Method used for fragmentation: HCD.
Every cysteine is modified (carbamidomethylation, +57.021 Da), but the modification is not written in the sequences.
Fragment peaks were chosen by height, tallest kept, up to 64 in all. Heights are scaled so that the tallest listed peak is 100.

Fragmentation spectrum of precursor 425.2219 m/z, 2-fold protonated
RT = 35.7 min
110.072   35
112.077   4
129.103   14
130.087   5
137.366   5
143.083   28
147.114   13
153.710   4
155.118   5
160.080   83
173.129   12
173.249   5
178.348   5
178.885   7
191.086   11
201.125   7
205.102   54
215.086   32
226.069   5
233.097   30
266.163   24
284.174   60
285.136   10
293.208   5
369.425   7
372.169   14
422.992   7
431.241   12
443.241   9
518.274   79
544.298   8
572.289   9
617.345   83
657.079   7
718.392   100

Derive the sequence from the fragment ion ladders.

The neutral mass calculated from the precursor m/z 425.2219 and charge 2+ is 848.429 Da.

y ions, from the C-terminus, starting at water plus a proton (19.018):
y1 147.114: +128.096 = K
y2 284.174: +137.060 = H
y3 431.241: +147.067 = F
y4 518.274: +87.033 = S
y5 617.345: +99.071 = V
y6 718.392: +101.047 = T
MH+ - last y ion: 131.04 = M

The peptide MTVSFHK is the match, with a theoretical mass of 848.421 Da.

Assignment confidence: 99%
Peak assignments:
110.072	immonium H
129.103	y1-H2O+
130.087	y1-NH3+
147.114	y1+
173.129	internal TV-CO
201.125	internal TV
205.102	a2+
215.086	b2-H2O+
233.097	b2+
266.163	y2-H2O+
284.174	y2+
285.136	internal FH
372.169	internal SFH
431.241	y3+
518.274	y4+
617.345	y5+
718.392	y6+